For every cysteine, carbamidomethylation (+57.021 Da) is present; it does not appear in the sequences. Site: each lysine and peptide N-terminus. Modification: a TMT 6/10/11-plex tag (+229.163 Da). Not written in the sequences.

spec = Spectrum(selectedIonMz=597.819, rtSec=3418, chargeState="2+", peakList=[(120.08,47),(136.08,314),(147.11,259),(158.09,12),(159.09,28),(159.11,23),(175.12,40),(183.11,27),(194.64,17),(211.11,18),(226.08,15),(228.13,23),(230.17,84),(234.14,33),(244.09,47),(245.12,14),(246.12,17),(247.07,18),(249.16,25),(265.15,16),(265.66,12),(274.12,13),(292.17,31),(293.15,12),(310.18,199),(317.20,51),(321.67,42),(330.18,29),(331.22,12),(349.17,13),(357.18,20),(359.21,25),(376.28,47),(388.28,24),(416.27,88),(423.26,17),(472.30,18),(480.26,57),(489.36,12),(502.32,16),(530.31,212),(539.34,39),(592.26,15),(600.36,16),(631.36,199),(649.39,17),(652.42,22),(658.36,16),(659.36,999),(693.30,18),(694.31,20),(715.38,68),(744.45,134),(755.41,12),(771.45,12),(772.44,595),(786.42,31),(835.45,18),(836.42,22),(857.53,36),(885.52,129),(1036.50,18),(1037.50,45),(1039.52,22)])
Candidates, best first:
- ELQDAFSR	90%
Mods: only the fixed ones; Intensity explained: 10%; Cleavages seen: 6 of 7; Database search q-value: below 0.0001; Protein: Probable rRNA-processing protein EBP2 (EBNA1BP2, Q99848); Protein positions: 22-29; Species: Homo sapiens; Precursor neutral mass: 1193.623 Da
Peak labels: 120.08 -> F immonium; 158.09 -> y1-17; 175.12 -> y1; 230.17 -> tag ion; 245.12 -> y2-17; 331.22 -> a1; 359.21 -> b1; 472.30 -> b2; 480.26 -> y4; 600.36 -> b3; 715.38 -> b4; 786.42 -> b5; 836.42 -> y7

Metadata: The sample was obtained from Homo sapiens. The sample: strain: HEK293; material: cell lysate; treatment: anti-myc co-immunoprecipitation (PMP22 bait); extract: anti-myc immunoprecipitate; method: TMT 6-plex, MudPIT LC-MS/MS. Enzymatic digestion was performed using trypsin. Fragmented using HCD.